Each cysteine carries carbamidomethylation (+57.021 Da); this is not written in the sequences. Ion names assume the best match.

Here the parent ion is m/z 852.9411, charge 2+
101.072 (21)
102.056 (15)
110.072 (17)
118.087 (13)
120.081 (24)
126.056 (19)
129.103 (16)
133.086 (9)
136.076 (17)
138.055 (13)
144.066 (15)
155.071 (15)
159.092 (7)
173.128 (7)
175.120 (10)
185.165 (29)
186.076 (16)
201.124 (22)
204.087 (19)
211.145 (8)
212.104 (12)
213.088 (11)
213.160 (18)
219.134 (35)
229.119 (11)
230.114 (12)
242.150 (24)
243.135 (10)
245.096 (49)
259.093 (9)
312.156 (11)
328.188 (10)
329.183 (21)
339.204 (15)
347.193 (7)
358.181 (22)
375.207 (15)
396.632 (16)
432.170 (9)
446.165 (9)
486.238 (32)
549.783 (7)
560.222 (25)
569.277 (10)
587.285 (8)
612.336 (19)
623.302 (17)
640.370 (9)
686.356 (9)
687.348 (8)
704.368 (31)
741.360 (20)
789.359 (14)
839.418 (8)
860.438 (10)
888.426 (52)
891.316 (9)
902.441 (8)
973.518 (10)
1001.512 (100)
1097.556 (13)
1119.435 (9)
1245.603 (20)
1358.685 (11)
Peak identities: 101.07 (imm. Q), 102.06 (imm. E), 110.07 (imm. H), 118.09 (y(1)), 120.08 (imm. F), 185.17 (a(2)), 201.12 (y(2)-H2O), 211.15 (int(LP)), 212.10 (int(QT-H2O)), 213.16 (b(2)), 219.13 (y(2)), 229.12 (int(LD)), 230.11 (int(QT)), 242.15 (int(LQ)), 245.10 (int(PM[+15.9949])), 328.19 (b(3)), 329.18 (y(3)-H2O), 347.19 (y(3)), 358.18 (int(LPM[+15.9949])), 486.24 (int(PM[+15.9949]LQ)), 549.78 (b(9)++), 587.29 (int(PM[+15.9949]LQT)), 623.30 (b(10)++), 640.37 (y(6)-CH4SO), 686.36 (y(6)-H2O), 687.35 (y(6)-NH3), 704.37 (y(6)), 741.36 (b(6)), 860.44 (a(7)), 888.43 (b(7)), 973.52 (a(8)), 1001.51 (b(8)), 1245.60 (b(10)), 1358.69 (b(11))
Best hit: VLDFEHFLPM[+15.9949]LQTV [99%]
Chemical formula: C80H121N17O22S; Calculated mass: 1703.8593 Da; Precursor mass error: +4.9 ppm; Protein match: Myosin light polypeptide 6 (MYL6, P60660); Protein's organism: Homo sapiens; Precursor neutral mass: 1703.868 Da; Stretches of unproven order: V1-L2, F4-H6

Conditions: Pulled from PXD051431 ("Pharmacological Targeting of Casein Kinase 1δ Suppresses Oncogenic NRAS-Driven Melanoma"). The origin of the sample is Homo sapiens. The study asks how oncogenic NRAS Q61 mutants are stabilised in melanoma and identifies CK1δ and the deubiquitinase USP46 as regulators. Tandem affinity purification coupled to mass spectrometry was used to find interactors of FLAG-S-tagged NRAS Q61R and USP46, compared with an empty vector control, in melanoma cells. Conditions of this sample: strain: SK-MEL-103; material: cells; treatment: bait: FLAG-S-NRAS Q61R; extract: tandem affinity purification (anti-FLAG then S-protein). Enzyme: trypsin. MS instrument: Q Exactive | fragmentation: HCD.